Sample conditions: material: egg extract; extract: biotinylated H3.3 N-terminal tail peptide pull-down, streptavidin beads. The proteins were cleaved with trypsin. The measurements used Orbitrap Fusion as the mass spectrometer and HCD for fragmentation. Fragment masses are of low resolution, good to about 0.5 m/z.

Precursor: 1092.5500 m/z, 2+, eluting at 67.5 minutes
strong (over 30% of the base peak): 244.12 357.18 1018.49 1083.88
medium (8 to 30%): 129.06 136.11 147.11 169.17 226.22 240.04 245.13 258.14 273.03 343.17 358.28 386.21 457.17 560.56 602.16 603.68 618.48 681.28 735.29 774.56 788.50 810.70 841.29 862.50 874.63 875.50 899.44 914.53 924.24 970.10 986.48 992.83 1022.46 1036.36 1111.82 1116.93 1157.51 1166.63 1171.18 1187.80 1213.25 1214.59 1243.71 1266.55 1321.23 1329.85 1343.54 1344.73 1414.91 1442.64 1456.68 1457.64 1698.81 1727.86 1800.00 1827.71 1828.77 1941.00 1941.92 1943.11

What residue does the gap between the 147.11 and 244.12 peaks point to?
Measured gap 97.01 versus residue mass 97.05: a match to proline (P).

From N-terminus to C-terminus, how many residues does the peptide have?
A total of 20 residues.

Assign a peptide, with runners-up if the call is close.
(+42.01)-ASGQAEEFRPVELGGQELPK
Confidence: 0.99

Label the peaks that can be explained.
147.11: y1; 244.12: y2; 357.18: y3; 1166.63: y11; 1727.86: y15; 258.14: b3; 386.21: b4; 457.17: b5; 862.50: b8; 1018.49: b9; 1214.59: b11; 1343.54: b12; 1456.68: b13; 1698.81: b16; 1827.71: b17; 914.53: b17++; 1941.00: b18; 129.06: y1-H2O; 226.22: y2-H2O; 240.04: b3-H2O; 1083.88: precursor-H2O++; 358.28: y3 isotope; 1344.73: b12 isotope; 1457.64: b13 isotope

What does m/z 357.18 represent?
Peak at m/z 357.18, assigned y3: the last 3 residues (LPK), charge 1+.